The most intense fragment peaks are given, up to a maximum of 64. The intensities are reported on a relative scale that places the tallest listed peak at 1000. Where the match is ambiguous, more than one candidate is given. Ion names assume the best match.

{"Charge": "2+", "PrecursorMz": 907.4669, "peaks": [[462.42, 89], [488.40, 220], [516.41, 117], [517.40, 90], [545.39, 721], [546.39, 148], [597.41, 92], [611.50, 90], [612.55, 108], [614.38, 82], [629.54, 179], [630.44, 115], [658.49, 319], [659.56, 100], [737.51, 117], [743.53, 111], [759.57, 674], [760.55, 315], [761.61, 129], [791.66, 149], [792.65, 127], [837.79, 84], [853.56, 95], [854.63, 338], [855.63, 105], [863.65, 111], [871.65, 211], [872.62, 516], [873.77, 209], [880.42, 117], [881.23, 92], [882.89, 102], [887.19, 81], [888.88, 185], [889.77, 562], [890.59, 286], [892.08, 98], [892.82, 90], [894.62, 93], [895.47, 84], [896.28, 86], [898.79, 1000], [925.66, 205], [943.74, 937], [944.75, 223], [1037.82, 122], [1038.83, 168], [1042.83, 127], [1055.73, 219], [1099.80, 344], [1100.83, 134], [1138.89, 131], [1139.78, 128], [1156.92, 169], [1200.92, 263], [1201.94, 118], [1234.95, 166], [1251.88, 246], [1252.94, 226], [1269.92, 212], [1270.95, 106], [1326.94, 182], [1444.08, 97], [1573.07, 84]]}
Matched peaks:
488.40	y4
545.39	y5
658.49	y6
759.57	y7
872.62	y8
943.74	y9
1042.83	y10
1099.80	y11
1200.92	y12
1573.07	y15
614.38	b5
871.65	b8
1055.73	b10
1269.92	b12
1326.94	b13
597.41	b5-NH3
853.56	b8-H2O
1251.88	b12-H2O
854.63	b8-NH3 or y8-H2O
925.66	y9-H2O or b9-NH3
898.79	prec-H2O^2+
546.39	y5 13C
659.56	y6 13C
760.55	y7 13C
873.77	y8 13C
944.75	y9 13C
1100.83	y11 13C
1201.94	y12 13C
1252.94	b12-H2O 13C
1270.95	b12 13C
Possible peptides:
1. QIENETGVALTLGPSER (confidence 99%)
Molecular formula: C76H128N22O29
Theoretical neutral mass: 1812.9218 Da
Explained intensity: 65%
Cleavages seen: 10 of 16
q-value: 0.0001
Measured neutral mass: 1812.919 Da
Residues whose order the peaks leave open: Q1-I2, E3-E5, P14-R17

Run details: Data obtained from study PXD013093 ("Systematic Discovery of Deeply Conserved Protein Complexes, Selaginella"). Source organism: Selaginella moellendorffii. Conditions of this sample: run type: fraction series; material: green tissue; extract: native protein extract, size exclusion chromatography; fraction: SEC fraction 26. The sample was digested using trypsin. Data were collected on Orbitrap Fusion Lumos. Fragment m/z values are accurate only to about 0.5.